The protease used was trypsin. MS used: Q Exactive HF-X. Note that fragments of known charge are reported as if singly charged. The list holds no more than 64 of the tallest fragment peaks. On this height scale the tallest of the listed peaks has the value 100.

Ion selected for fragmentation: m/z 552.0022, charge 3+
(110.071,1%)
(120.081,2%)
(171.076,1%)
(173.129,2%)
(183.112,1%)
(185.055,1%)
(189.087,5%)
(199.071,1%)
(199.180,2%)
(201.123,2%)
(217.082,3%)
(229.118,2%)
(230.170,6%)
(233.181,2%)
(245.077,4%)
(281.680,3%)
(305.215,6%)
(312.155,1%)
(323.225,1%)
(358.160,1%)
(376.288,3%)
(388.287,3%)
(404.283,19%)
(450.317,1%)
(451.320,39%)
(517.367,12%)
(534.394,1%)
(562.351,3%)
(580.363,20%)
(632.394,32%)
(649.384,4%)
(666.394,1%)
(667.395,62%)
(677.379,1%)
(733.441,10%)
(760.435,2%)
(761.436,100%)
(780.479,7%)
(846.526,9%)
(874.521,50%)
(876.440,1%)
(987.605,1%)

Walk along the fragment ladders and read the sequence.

With a charge of 3+, the precursor at m/z 552.0022 amounts to 1652.985 Da as a neutral molecule.

y ladder as read from the C-terminus, with water plus a proton (19.018) as the base:
y1 451.320: +432.302 = K(+304.21)
y2 580.363: +129.043 = E
y3 667.395: +87.032 = S
y4 780.479: +113.084 = L/I
From the final y ion to the whole peptide (MH+): 873.51 = residues not identified by this step

b ions: N-terminus first, starting mass one proton (1.007):
b1 404.283: +403.276 = V with the terminal +304.21
b2 517.367: +113.084 = L/I
b3 632.394: +115.027 = D
b4 761.436: +129.042 = E
b5 874.521: +113.085 = L/I
b6 987.605: +113.084 = L/I
Last b ion to MH+ minus water: 648.38 = residues not identified by this step

matched_peptide = (+304.21)-VLDELISEK(+304.21); calculated_mass = 1652.985 Da. Telling L from I takes more than these masses.

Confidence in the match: almost certain, 99%
Interpreted peaks: y1 = 451.32, y2 = 580.36, y3 = 667.40, y4 = 780.48, b1 = 404.28, b2 = 517.37, b3 = 632.39, b4 = 761.44, b5 = 874.52, b6 = 987.61, y2-H2O = 562.35, y2-H2O++ = 281.68, y3-H2O = 649.38, a1 = 376.29, a4 = 733.44, a5 = 846.53, IS-CO internal = 173.13, IS-H2O internal = 183.11, SE-CO internal = 189.09, SE-H2O internal = 199.07, IS internal = 201.12, SE internal = 217.08, LD internal = 229.12, DE internal = 245.08, LDE internal = 358.16, tag ion = 305.22